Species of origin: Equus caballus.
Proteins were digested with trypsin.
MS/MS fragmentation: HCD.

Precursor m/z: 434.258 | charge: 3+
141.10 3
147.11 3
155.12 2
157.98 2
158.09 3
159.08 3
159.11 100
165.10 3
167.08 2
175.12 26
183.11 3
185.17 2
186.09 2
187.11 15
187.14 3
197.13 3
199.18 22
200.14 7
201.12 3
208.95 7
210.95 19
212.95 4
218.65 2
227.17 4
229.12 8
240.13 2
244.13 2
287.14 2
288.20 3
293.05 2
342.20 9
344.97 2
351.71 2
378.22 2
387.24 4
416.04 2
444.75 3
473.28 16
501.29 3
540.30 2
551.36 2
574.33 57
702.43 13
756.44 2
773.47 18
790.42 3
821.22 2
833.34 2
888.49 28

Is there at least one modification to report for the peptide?
No, none.

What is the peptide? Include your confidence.
SVLLDAKTGQLR
Estimated confidence: almost certain, 99%

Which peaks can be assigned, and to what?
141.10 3 ?
147.11 3 ?
155.12 2 ?
157.98 2 ?
158.09 3 y1-NH3
159.08 3 int(TG)
159.11 100 a2
165.10 3 ?
167.08 2 ?
175.12 26 y1
183.11 3 ?
185.17 2 ?
186.09 2 int(GQ)
187.11 15 b2
187.14 3 ?
197.13 3 ?
199.18 22 int(LL-CO)
200.14 7 int(AK)
201.12 3 int(LD-CO)
208.95 7 ?
210.95 19 ?
212.95 4 ?
218.65 2 ?
227.17 4 int(LL)
229.12 8 int(LD)
240.13 2 ?
244.13 2 ?
287.14 2 int(TGQ)
288.20 3 y2
293.05 2 ?
342.20 9 int(LLD)
344.97 2 ?
351.71 2 y6^2
378.22 2 ?
387.24 4 y7^2
416.04 2 ?
444.75 3 y8^2
473.28 16 y4
501.29 3 y9^2
540.30 2 ?
551.36 2 ?
574.33 57 y5
702.43 13 y6
756.44 2 y7-NH3
773.47 18 y7
790.42 3 ?
821.22 2 ?
833.34 2 ?
888.49 28 y8

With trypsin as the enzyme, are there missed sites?
The sequence shows 1: after K7.

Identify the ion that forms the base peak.
mz=159.11; ion=a2; description=the first 2 residues (SV), charge 1+, minus CO

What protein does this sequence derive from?
Phospholipase B-like (PLBD2, F6X085), residues 63 to 74.